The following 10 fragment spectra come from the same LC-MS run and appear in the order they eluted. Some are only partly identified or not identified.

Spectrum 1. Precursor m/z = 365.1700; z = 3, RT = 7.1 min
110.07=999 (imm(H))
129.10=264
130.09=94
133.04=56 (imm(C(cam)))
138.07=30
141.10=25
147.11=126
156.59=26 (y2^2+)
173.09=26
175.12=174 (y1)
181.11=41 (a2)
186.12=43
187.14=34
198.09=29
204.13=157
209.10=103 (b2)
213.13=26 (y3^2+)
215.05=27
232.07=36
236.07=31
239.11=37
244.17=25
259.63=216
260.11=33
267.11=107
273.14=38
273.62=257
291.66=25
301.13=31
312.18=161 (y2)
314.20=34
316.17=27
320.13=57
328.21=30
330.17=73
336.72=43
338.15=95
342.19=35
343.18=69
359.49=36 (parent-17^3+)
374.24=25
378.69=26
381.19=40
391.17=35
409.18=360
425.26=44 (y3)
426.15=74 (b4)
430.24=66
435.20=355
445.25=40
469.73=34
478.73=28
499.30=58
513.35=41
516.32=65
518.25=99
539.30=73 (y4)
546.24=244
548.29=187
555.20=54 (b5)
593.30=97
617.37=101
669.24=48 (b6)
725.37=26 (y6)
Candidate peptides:
1. HAC(+57.02)GENIHR 99%
Mass error: -0.1 ppm
Explained intensity: 32%
Stretches of unproven order: H1-A2

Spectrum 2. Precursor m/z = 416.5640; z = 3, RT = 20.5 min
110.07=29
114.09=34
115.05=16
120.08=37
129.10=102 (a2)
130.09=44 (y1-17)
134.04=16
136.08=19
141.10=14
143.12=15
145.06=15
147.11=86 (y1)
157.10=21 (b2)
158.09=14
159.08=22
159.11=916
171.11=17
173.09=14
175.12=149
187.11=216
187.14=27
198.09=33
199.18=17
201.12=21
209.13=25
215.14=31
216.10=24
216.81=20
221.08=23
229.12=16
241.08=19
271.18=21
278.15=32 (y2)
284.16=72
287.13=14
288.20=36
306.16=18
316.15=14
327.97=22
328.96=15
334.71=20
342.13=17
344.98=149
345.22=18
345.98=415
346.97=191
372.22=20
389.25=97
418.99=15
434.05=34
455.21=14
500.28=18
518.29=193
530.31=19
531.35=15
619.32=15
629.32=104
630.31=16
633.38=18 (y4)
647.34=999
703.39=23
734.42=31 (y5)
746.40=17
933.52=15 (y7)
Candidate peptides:
1. VGSAAQTK(+114.04)IMK 90%
Mass error: -0.1 ppm
Explained intensity: 7%
Stretches of unproven order: V1-G2, S3-A4, A5-Q6, K8-I9
Probable co-eluting peptide: SVEETIR, charge 2, m/z 417.22; its peaks: y1 = 175.12; b2 = 187.11; y2 = 288.20; b3 = 316.15; y3 = 389.25; y4 = 518.29; y5 = 647.34; y6 = 746.40

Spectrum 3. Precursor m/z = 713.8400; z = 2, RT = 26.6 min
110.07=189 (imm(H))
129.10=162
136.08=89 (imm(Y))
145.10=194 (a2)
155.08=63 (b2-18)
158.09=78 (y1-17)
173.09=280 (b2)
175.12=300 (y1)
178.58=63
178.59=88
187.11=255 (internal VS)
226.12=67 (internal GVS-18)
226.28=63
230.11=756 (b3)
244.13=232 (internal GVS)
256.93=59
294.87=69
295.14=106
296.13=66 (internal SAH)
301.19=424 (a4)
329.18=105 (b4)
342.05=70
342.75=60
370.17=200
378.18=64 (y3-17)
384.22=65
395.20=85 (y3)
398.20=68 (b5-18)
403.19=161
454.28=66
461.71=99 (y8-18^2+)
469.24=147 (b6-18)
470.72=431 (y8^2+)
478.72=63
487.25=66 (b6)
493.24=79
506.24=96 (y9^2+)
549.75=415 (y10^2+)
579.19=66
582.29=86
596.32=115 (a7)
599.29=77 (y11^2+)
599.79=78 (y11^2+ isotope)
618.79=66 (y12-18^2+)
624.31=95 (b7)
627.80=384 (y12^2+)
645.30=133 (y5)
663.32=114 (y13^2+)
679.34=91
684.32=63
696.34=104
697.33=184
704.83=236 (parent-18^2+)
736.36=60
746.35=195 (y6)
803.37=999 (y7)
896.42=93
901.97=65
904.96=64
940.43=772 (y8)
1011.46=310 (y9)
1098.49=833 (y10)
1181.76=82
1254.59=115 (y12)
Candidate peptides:
1. TAGVSAHGTSYGYR 99%
Mass error: +1.2 ppm
Explained intensity: 80%
Stretches of unproven order: S10-Y11, G12-Y13

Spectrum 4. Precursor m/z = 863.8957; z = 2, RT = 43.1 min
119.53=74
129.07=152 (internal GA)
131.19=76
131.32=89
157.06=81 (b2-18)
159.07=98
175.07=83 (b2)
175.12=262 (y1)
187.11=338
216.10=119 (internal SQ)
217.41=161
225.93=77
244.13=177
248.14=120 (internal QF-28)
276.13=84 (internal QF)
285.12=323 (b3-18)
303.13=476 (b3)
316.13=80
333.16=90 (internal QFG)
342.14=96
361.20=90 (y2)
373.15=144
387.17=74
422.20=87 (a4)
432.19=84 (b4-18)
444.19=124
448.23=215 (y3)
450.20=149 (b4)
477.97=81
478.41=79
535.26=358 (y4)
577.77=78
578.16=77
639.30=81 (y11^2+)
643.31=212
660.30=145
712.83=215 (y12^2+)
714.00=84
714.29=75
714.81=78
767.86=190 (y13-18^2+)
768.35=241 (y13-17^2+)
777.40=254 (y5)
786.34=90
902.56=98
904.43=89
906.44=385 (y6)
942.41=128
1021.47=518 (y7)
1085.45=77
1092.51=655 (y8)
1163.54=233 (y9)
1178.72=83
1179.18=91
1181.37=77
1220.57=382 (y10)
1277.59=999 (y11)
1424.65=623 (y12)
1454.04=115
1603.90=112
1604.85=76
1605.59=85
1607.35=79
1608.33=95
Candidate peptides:
1. SSQFGGAADEK(+114.04)SSWR 99%
Mass error: +3.6 ppm
Explained intensity: 66%
Stretches of unproven order: none

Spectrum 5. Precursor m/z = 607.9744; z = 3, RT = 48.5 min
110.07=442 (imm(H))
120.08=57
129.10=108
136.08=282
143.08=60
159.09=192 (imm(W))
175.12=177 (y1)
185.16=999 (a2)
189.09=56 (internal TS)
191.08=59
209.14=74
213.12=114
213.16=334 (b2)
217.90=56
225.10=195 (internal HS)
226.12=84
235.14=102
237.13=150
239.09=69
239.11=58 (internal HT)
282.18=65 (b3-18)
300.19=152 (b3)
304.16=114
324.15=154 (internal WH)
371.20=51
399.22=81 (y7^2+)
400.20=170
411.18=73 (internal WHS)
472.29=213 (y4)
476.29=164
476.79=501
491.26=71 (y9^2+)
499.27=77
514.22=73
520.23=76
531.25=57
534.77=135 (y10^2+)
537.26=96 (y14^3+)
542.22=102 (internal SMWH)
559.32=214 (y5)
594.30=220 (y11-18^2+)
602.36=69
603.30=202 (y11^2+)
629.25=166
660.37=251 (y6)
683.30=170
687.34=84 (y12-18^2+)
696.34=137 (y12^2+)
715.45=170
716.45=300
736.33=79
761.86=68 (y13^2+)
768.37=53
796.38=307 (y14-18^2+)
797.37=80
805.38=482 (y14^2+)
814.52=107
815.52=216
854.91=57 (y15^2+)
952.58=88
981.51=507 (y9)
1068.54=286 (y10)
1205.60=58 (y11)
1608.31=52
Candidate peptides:
1. LVSMWHSPSHTSPVTR 99%
Mass error: +1.2 ppm
Explained intensity: 61%
Stretches of unproven order: P8-S9, P13-T15
Probable co-eluting peptide: YVHVIVQVTR, charge 2, m/z 607.36; its peaks: b3 = 400.20; b4 = 499.27; y5 = 602.36; y6 = 715.45; y7 = 814.52

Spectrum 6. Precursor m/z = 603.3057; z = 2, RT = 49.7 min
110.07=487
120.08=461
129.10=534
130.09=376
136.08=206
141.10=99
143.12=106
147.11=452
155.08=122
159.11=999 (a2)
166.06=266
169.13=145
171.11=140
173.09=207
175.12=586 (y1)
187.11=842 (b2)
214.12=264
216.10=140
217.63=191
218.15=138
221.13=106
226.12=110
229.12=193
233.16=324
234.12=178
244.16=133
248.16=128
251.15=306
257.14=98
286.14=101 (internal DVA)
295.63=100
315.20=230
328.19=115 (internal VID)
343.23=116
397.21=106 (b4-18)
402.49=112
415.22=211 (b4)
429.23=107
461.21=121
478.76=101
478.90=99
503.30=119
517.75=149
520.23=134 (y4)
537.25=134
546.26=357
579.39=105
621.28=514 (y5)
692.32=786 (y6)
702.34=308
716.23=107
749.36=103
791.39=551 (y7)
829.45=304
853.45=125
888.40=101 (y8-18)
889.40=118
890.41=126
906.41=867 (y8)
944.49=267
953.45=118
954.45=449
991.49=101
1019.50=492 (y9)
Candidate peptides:
1. SVIDVATETDR 99%
Mass error: +2.7 ppm
Explained intensity: 39%
Stretches of unproven order: S1-V2, E8-D10

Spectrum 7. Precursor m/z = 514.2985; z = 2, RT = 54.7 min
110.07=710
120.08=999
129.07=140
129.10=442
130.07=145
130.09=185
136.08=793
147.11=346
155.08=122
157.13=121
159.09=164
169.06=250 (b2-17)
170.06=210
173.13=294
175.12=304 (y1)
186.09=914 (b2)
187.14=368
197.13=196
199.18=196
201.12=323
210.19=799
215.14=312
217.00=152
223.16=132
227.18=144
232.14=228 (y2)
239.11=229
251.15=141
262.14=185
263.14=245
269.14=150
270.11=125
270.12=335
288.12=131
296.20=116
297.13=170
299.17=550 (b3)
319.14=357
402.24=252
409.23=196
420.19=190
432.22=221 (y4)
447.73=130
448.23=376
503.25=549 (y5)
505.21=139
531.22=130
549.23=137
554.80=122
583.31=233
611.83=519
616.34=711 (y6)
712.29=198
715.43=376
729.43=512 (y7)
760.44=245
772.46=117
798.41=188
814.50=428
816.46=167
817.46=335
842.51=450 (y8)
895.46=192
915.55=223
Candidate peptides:
1. GQLLLAAEGR 99%
Mass error: +0.2 ppm
Explained intensity: 25%
Stretches of unproven order: G1-Q2, A7-E8
Probable co-eluting peptide: ITVVTIGPTK, charge 2, m/z 514.82; its peaks: y1 = 147.11; b2 = 215.14; y4 = 402.24; y7 = 715.43; y8 = 814.50; y9 = 915.55

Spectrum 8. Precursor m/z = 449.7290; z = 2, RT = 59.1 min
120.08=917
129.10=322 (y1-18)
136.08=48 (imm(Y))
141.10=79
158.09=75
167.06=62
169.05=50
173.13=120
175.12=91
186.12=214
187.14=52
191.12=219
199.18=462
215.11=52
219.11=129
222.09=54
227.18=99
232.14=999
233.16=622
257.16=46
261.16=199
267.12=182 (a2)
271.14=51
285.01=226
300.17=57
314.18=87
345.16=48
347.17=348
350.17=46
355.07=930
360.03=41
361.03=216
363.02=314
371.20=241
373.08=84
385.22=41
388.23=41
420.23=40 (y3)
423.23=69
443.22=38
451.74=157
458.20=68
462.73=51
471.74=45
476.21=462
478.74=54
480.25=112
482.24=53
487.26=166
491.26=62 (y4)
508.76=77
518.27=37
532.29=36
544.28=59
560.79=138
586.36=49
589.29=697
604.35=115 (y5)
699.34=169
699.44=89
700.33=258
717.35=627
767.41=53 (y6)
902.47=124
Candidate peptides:
1. MYLAC(+57.02)LK 90%
Mass error: -2.0 ppm
Explained intensity: 7%
Stretches of unproven order: C5-K7
Probable co-eluting peptide: LIFAGKQLEDGR, charge 3, m/z 449.59; its peaks: y1 = 175.12; b2 = 227.18; y2 = 232.14; y3 = 347.17; y4 = 476.21; y5 = 589.29; y6 = 717.35; y8 = 902.47

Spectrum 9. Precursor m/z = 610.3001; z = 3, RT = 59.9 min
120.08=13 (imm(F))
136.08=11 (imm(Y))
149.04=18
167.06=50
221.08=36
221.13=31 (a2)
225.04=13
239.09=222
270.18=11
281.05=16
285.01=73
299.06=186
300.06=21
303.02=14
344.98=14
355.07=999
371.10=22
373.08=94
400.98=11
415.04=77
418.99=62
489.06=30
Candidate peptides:
1. TFPANEISKGQYTMK(+114.04) 50%
2. TFPANEISK(+114.04)GQYTMK 10%

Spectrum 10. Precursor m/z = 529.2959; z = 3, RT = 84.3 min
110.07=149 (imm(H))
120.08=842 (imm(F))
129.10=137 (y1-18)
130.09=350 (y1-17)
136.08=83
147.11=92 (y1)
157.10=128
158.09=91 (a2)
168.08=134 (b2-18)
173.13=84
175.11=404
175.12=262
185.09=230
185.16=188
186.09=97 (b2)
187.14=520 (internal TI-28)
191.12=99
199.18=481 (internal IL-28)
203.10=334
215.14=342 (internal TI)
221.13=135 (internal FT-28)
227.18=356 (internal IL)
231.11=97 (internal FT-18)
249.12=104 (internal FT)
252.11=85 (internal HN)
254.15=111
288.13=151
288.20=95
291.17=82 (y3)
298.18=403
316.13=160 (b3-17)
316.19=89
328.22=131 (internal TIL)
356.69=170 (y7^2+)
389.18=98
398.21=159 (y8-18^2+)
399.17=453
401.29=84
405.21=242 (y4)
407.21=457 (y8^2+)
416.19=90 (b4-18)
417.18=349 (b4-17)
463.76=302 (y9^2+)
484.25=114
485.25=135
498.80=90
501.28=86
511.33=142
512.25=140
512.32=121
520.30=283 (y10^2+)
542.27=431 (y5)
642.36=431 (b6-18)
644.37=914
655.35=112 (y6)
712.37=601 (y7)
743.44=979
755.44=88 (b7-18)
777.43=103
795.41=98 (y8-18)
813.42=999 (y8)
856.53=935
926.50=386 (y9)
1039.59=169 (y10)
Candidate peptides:
1. QGFTILLTGLHNSGK 99%
Mass error: +2.2 ppm
Explained intensity: 58%
Stretches of unproven order: Q1-G2, F3-I5, S13-G14
Probable co-eluting peptide: TTLVDQLLR, charge 2, m/z 529.81; its peaks: y1 = 175.12; b2 = 203.10; y2 = 288.20; b3 = 316.19; y3 = 401.29; y5 = 644.37; y6 = 743.44; y7 = 856.53

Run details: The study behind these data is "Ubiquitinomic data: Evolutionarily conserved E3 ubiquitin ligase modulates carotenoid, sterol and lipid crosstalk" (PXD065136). The sample analysed here came from Phaffia rhodozyma. Conditions of this sample: strain: CBS 6938; genotype: wild type; material: cells; time: 12 h culture; extract: K-ε-GG ubiquitin remnant peptide enrichment. Digestion of the proteins employed trypsin. The instrument was Q Exactive HF-X, and the fragmentation method was HCD.